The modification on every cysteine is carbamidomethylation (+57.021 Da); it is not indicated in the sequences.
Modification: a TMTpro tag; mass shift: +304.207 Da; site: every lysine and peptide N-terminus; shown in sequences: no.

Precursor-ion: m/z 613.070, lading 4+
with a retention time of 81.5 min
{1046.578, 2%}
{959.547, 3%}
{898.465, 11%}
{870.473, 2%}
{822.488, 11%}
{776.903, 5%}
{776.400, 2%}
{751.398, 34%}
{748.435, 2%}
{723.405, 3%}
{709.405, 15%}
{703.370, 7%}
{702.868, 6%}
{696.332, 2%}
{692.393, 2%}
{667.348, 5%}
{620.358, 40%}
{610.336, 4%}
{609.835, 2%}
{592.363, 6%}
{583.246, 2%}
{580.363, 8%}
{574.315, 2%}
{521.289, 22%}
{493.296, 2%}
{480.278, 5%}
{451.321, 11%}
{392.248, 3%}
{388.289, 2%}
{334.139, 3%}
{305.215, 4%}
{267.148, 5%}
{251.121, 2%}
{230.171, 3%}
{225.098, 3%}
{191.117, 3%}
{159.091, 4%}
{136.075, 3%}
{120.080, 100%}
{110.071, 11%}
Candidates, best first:
#1 SEVMFFADATSHLEEK (0.99)
Elemental formula: C97[13C]14H171N21[15N]4O34S; Explained intensity: 89%; Backbone bonds with an ion: 15 of 15; Source protein: WD repeat-containing protein 3 (WDR3, Q9UNX4); Location: 913-928; Species: Homo sapiens; Residues the ladder does not order: none
Peak annotations: 110.071 [immonium H], 120.080 [immonium F], 225.098 [int. SH], 305.215 [cleaved tag], 334.139 [int. FAD], 392.248 [b1], 451.321 [y1], 480.278 [y5++], 493.296 [a2], 521.289 [b2], 574.315 [y7++], 580.363 [y2], 592.363 [a3], 609.835 [y8++], 620.358 [b3], 667.348 [y9++], 702.868 [y10++], 703.370 [y10++ 13C], 709.405 [y3], 723.405 [a4], 751.398 [b4], 776.400 [y11++], 822.488 [y4], 870.473 [a5], 898.465 [b5], 959.547 [y5], 1046.578 [y6]

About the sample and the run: Origin (species): Homo sapiens. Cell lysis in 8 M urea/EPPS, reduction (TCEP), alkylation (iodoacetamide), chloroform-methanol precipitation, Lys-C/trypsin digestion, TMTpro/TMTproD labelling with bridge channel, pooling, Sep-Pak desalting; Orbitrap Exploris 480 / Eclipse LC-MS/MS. Sample conditions: material: cells. Proteolytic enzyme: trypsin. Dissociation method: HCD.